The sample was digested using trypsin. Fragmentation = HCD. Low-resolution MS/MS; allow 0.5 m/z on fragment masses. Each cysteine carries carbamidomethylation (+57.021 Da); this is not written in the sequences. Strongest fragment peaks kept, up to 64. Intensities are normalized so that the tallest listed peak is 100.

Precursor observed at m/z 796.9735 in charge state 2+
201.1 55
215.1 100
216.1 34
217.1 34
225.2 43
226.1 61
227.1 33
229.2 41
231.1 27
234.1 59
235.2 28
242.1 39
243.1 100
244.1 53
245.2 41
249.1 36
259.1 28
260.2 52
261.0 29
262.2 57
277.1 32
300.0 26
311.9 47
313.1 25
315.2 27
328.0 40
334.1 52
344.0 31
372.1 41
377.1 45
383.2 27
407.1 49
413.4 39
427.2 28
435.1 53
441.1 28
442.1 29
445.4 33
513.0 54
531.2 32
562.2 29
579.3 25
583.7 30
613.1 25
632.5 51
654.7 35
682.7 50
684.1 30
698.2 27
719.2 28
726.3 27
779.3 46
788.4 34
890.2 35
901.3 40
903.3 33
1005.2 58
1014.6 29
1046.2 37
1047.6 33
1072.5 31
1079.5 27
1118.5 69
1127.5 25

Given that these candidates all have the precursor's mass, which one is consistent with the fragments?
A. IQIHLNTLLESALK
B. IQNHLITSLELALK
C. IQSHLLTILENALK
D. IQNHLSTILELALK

The answer is C, IQSHLLTILENALK.

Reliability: very strong
Fragment annotation: 242.1 (b2); 260.2 (y2); 427.2 (y4-18); 445.4 (y4); 562.2 (b5-17); 579.3 (b5); 1014.6 (y9); 1127.5 (y10)